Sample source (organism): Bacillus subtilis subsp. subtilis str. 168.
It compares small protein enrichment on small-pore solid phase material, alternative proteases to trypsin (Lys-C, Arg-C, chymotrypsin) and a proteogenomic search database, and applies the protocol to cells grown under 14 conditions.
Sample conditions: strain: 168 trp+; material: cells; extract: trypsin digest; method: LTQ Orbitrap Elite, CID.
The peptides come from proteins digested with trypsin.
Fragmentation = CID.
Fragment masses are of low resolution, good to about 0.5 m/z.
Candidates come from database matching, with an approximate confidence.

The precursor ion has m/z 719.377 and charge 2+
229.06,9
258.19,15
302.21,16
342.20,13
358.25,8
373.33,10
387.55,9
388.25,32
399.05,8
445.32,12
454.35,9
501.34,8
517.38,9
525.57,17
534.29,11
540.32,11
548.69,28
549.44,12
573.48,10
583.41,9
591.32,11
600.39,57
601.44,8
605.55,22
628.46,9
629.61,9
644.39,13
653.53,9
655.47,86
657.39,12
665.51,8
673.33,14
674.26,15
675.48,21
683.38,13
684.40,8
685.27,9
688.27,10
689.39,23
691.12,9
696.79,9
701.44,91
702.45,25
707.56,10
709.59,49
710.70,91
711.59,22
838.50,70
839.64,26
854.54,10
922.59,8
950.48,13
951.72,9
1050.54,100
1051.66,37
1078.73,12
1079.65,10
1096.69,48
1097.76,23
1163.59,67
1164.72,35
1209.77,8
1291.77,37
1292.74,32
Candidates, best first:
#1 [Carbamidomethyl]-GNLPNREPDIQK | likely, 70%
Neutral mass: 1436.739 Da
Annotation:
229.06,9 <b2>
258.19,15 <y2-NH3>
302.21,16 <none>
342.20,13 <b3>
358.25,8 <none>
373.33,10 <none>
387.55,9 <none>
388.25,32 <y3>
399.05,8 <none>
445.32,12 <none>
454.35,9 <none>
501.34,8 <none>
517.38,9 <none>
525.57,17 <none>
534.29,11 <none>
540.32,11 <none>
548.69,28 <none>
549.44,12 <none>
573.48,10 <none>
583.41,9 <y5-NH3>
591.32,11 <none>
600.39,57 <y5>
601.44,8 <y5 isotope>
605.55,22 <y10++>
628.46,9 <none>
629.61,9 <none>
644.39,13 <none>
653.53,9 <none>
655.47,86 <none>
657.39,12 <none>
665.51,8 <none>
673.33,14 <none>
674.26,15 <none>
675.48,21 <none>
683.38,13 <none>
684.40,8 <none>
685.27,9 <none>
688.27,10 <none>
689.39,23 <none>
691.12,9 <none>
696.79,9 <none>
701.44,91 <none>
702.45,25 <none>
707.56,10 <none>
709.59,49 <b6>
710.70,91 <precursor-H2O++>
711.59,22 <none>
838.50,70 <b7>
839.64,26 <b7 isotope>
854.54,10 <none>
922.59,8 <none>
950.48,13 <none>
951.72,9 <none>
1050.54,100 <b9>
1051.66,37 <b9 isotope>
1078.73,12 <none>
1079.65,10 <none>
1096.69,48 <y9>
1097.76,23 <y9 isotope>
1163.59,67 <b10>
1164.72,35 <b10 isotope>
1209.77,8 <y10>
1291.77,37 <b11>
1292.74,32 <b11 isotope>